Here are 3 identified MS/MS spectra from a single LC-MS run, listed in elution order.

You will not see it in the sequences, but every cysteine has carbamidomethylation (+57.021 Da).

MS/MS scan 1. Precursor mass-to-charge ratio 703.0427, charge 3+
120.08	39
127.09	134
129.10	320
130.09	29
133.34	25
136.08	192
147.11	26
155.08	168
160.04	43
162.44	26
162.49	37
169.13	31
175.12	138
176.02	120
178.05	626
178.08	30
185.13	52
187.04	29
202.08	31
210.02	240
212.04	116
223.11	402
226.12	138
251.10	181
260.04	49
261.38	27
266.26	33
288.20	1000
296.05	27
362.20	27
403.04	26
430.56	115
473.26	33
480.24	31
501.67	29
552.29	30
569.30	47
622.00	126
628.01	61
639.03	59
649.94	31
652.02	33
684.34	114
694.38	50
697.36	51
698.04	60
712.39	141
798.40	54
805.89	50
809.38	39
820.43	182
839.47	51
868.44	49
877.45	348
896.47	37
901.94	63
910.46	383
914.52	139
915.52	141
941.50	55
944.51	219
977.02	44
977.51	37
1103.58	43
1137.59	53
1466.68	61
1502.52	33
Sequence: GPAKNSEPEEVIPSRLDIR 0.90
What each peak is:
127.09  a2
155.08  b2
175.12  y1
202.08  int(NS)
226.12  b3
288.20  y2
569.30  int(PSRLD)
628.01  y16^3+
684.34  b7
697.36  prec-NH3^3+
712.39  y12^2+
820.43  y14^2+
839.47  y7-NH3
877.45  y15^2+
901.94  b17-NH3^2+
910.46  b17^2+
941.50  y16^2+
977.02  y17^2+

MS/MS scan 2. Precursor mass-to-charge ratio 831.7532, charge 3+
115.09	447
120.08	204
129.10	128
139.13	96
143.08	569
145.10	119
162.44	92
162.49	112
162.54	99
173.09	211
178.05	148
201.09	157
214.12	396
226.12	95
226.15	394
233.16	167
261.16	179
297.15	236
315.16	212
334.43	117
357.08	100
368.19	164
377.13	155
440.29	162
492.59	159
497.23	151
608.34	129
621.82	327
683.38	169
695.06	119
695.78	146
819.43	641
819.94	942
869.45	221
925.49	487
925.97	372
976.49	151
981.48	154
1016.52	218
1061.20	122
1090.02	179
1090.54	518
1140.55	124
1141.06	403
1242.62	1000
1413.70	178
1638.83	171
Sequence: AAATAEEPDPKGIPEFWFTIFR 0.90
What each peak is:
115.09  a2
120.08  imm F
143.08  b2
145.10  int(AT-CO)
173.09  int(AT)
214.12  b3
226.15  int(PK)
233.16  int(IF-CO)
261.16  int(IF)
297.15  b4-H2O
315.16  b4
368.19  b5-H2O
497.23  b6-H2O
608.34  int(PDPKGI)
621.82  y9^2+
683.38  y5
819.43  y13^2+
819.94  y13^2+ isotope
869.45  y6
925.49  y15^2+
981.48  y16-NH3^2+
1016.52  y7
1090.02  y18^2+
1140.55  y19^2+
1242.62  y9

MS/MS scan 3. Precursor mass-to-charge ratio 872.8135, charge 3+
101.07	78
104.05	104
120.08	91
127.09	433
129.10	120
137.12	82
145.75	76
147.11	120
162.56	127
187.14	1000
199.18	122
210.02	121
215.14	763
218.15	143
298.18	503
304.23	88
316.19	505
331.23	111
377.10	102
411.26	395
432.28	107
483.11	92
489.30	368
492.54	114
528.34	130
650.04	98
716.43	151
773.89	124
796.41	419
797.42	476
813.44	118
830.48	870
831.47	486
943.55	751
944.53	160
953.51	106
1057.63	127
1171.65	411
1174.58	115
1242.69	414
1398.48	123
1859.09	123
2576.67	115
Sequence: TLTLVDTGIGMTK[Carbamyl]ADLINNLGTIAK 0.99
What each peak is:
104.05  imm M
129.10  y1-H2O
147.11  y1
187.14  a2
215.14  b2
218.15  y2
298.18  b3-H2O
316.19  b3
331.23  y3
411.26  b4-H2O
432.28  y4
489.30  y5
528.34  b5
716.43  y7
813.44  y8-NH3
830.48  y8
943.55  y9
953.51  b10-H2O
1171.65  y11
1242.69  y12

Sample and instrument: Species of origin: Homo sapiens. Recorded for this sample: material: UPS1 protein standard spike-in; dose: 300 fmol UPS1; method: Q Exactive shotgun LC-MS/MS. The proteins were cleaved with trypsin. Tandem mass spectra were obtained by HCD.